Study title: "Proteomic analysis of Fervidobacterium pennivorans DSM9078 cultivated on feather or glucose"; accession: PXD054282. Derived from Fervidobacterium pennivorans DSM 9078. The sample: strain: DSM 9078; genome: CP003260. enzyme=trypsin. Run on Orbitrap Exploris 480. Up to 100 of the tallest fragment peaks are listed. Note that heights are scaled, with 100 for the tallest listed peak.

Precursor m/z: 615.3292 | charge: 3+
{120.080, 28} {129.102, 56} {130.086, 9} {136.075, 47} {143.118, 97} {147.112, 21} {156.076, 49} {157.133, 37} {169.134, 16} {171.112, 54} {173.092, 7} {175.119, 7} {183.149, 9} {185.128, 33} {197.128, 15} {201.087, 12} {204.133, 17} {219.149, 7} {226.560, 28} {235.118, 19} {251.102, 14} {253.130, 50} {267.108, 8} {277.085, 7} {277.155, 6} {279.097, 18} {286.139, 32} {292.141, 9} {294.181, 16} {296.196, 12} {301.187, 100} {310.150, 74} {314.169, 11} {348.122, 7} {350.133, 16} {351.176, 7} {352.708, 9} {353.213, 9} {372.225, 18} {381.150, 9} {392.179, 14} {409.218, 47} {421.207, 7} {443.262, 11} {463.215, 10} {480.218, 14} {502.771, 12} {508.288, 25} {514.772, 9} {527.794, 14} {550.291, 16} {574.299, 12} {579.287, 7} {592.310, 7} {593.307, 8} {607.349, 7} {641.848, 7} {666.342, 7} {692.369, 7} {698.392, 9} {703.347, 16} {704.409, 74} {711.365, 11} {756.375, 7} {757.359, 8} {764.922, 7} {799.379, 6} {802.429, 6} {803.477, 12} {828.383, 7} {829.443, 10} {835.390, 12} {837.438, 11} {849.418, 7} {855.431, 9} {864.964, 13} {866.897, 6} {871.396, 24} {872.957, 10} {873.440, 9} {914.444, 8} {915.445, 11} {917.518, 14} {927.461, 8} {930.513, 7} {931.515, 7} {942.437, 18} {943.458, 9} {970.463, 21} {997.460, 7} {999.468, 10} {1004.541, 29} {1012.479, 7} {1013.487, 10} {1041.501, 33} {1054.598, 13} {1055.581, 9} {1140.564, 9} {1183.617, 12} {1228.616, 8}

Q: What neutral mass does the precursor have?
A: Evaluating 3 × (m/z − 1.00728) gives 1842.966 Da.

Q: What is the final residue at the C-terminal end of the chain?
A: Histidine, written H.

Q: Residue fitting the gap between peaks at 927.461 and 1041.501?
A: The residue matching the gap of 114.040 is asparagine (N), residue mass 114.043.

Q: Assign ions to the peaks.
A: 136.08 (imm(Y)), 143.12 (a2), 156.08 (y1), 169.13 (internal VP-CO), 171.11 (b2), 197.13 (internal VP), 235.12 (y2-H2O), 251.10 (internal DY-CO), 253.13 (y2), 267.11 (internal EH), 277.16 (internal YL), 279.10 (internal DY), 286.14 (b3), 292.14 (y3-H2O), 296.20 (internal VPV), 310.15 (y3), 350.13 (internal ADY), 351.18 (internal HNV), 352.71 (y7++), 381.15 (internal EHN), 392.18 (internal DYL), 409.22 (y4), 463.22 (internal ADYL), 480.22 (internal VEHN), 508.29 (y5), 527.79 (y10++), 592.31 (y11++), 607.35 (y6), 641.85 (y12++), 698.39 (y13++), 704.41 (y7), 803.48 (y8), 837.44 (y15++), 872.96 (y16++), 917.52 (y9), 927.46 (b8), 1041.50 (b9), 1140.56 (b10), 1183.62 (y11)

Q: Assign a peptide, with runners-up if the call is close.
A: VADYLVEHNVPVVVGPH (very high, 99%)

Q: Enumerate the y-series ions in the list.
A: y1, y2, y3, y4, y5, y6, y7, y8, y9, y10, y11, y12, y13, y15 and y16.